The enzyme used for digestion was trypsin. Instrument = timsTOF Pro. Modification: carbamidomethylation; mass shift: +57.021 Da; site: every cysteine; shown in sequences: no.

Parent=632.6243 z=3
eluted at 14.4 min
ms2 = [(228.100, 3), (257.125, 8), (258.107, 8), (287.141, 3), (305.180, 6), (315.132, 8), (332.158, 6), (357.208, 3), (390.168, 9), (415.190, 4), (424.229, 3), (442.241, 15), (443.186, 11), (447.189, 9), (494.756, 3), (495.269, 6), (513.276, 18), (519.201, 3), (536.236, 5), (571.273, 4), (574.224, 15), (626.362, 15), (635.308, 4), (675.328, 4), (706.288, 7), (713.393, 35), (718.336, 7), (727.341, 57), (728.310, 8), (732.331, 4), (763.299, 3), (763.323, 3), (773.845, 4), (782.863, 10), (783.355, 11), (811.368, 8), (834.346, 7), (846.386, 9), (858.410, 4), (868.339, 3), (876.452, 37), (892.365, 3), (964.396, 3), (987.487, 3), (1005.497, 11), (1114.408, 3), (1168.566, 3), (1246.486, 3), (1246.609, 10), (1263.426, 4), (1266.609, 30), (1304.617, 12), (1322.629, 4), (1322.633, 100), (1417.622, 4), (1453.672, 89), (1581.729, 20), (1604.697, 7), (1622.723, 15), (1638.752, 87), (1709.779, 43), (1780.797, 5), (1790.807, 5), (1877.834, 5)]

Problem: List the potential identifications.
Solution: DAAGQMGPYEYSLAHTGK
Estimated confidence: 99%

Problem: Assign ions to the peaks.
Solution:
  305.180 y3
  442.241 y4
  513.276 y5
  626.362 y6
  713.393 y7
  876.452 y8
  1005.497 y9
  1168.566 y10
  1322.633 y12
  1453.672 y13
  727.341 y13(2+)
  1581.729 y14
  1638.752 y15
  1709.779 y16
  258.107 b3
  315.132 b4
  443.186 b5
  574.224 b6
  728.310 b8
  424.229 y4-H2O
  495.269 y5-H2O
  987.487 y9-H2O
  1304.617 y12-H2O
  718.336 y13-H2O(2+)
  782.863 y14-NH3(2+)
  811.368 y15-NH3(2+)
  846.386 y16-H2O(2+)
  415.190 a5
  257.125 internal AGQ
  390.168 internal PYE
  447.189 internal GPYE

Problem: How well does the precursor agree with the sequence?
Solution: The theoretical m/z is 632.6246, which gives an error of -0.5 ppm.

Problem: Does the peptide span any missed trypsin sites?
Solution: The peptide contains none.

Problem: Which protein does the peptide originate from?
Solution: Nickel-dependent hydrogenase large subunit (Amuc_2129, B2UPR0), residues 525 to 542.